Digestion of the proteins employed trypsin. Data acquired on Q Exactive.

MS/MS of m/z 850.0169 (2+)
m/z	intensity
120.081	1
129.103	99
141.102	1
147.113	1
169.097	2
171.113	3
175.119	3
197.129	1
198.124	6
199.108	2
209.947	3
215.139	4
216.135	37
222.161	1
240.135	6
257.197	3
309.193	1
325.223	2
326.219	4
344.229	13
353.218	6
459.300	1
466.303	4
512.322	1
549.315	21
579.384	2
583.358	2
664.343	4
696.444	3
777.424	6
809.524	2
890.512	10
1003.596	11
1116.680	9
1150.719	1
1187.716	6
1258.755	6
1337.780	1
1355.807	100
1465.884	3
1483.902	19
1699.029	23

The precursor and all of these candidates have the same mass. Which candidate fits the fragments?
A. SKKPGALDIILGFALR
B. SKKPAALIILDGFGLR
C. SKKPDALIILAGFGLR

Chosen: B (SKKPAALIILDGFGLR). Looking at matched b and y ions, we get 7 for A, 18 for B and 8 for C.

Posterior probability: 99%
Peaks accounted for: y13 1355.807; b2 216.135; parent 1699.029; y5 549.315; y14 1483.902; b3 344.229; y9 1003.596; y8 890.512; y10 1116.680; y11 1187.716; b2-H2O 198.124; internal-PAAL 353.218; y12 1258.755; internal-PAA 240.135; y7 777.424; y6 664.343; internal-PAALI 466.303; b3-H2O 326.219; internal-KK 257.197; internal-GL 171.113; y14-H2O 1465.884; y1 175.119; b7 696.444; b2-NH3 199.108; b6 583.358; internal-PA 169.097; internal-PAALII 579.384; b8 809.524; b11 1150.719; internal-PA-CO 141.102; b13-NH3 1337.780; F immonium 120.081; b5 512.322